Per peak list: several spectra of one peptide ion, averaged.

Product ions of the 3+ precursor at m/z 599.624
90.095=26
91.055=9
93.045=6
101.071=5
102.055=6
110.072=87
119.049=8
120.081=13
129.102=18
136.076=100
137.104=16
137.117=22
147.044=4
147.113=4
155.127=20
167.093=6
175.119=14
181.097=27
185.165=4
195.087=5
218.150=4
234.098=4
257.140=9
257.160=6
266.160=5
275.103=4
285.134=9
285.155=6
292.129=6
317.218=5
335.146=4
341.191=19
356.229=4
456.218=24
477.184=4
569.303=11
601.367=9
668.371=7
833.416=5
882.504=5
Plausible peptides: {"YQGGHNAGHTLVIN[+0.9840]GEK[+0.9840]": "50%", "YQGGHN[+0.9840]AGHTLVINGEK[+0.9840]": "5%"}
Positional isomers that this scan does not fully resolve.
Ion assignments (first sequence):
90.095=26 [n/a]
91.055=9 [n/a]
93.045=6 [n/a]
101.071=5 [imm(Q)]
102.055=6 [imm(E)]
110.072=87 [imm(H)]
119.049=8 [n/a]
120.081=13 [n/a]
129.102=18 [n/a]
136.076=100 [imm(Y)]
137.104=16 [n/a]
137.117=22 [n/a]
147.044=4 [n/a]
147.113=4 [n/a]
155.127=20 [n/a]
167.093=6 [n/a]
175.119=14 [n/a]
181.097=27 [n/a]
185.165=4 [n/a]
195.087=5 [n/a]
218.150=4 [n/a]
234.098=4 [n/a]
257.140=9 [n/a]
257.160=6 [n/a]
266.160=5 [n/a]
275.103=4 [b2-17]
285.134=9 [n/a]
285.155=6 [n/a]
292.129=6 [b2]
317.218=5 [n/a]
335.146=4 [n/a]
341.191=19 [n/a]
356.229=4 [n/a]
456.218=24 [n/a]
477.184=4 [n/a]
569.303=11 [n/a]
601.367=9 [n/a]
668.371=7 [n/a]
833.416=5 [n/a]
882.504=5 [n/a]

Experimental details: Species of origin: Escherichia coli. These are HCD spectra.